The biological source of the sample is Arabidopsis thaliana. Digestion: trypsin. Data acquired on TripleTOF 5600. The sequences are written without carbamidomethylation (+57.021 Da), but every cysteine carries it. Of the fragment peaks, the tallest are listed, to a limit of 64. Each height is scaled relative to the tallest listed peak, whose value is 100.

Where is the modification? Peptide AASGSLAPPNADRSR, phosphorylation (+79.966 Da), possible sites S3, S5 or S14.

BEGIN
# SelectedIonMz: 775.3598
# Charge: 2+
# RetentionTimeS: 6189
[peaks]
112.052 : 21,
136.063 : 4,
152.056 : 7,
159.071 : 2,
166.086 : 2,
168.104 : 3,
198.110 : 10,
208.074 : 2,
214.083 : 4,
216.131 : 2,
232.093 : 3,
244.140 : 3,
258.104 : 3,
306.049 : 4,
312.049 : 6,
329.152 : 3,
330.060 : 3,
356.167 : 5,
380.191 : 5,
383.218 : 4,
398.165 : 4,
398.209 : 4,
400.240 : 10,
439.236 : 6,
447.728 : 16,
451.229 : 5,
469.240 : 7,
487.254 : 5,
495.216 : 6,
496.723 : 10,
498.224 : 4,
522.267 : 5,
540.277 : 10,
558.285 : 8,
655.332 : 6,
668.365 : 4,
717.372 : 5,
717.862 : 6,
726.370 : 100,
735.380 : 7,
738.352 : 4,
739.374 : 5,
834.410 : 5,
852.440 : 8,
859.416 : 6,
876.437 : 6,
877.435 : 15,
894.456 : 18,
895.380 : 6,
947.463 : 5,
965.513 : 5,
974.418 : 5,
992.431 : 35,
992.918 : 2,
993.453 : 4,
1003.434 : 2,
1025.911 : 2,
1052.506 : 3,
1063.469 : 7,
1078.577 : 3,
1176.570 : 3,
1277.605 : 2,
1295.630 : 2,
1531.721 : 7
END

The modification is assigned to S14: AASGSLAPPNADRS(+79.97)R. Fits S14, not S5: y8^2 at 496.723, b7 at 558.285 and y8 at 992.431. The evidence from y8^2 at 496.723, b7 at 558.285 and y8 at 992.431 fits S14 and not S3.

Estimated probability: 0.99
Labelled peaks:
mz,ion
214.083,internal SGS-H2O
232.093,internal SGS
244.140,y2-H3PO4
380.191,internal APPN
400.240,y3-H3PO4
447.728,y8-H3PO4^2
469.240,b6-H2O
487.254,b6
496.723,y8^2
498.224,y3
540.277,b7-H2O
558.285,b7
655.332,b8
726.370,precursor-H3PO4^2
894.456,y8-H3PO4
895.380,y7
974.418,y8-H2O
992.431,y8
1052.506,b12
1063.469,y9
1078.577,y10-H3PO4
1176.570,y10
1277.605,b14-H3PO4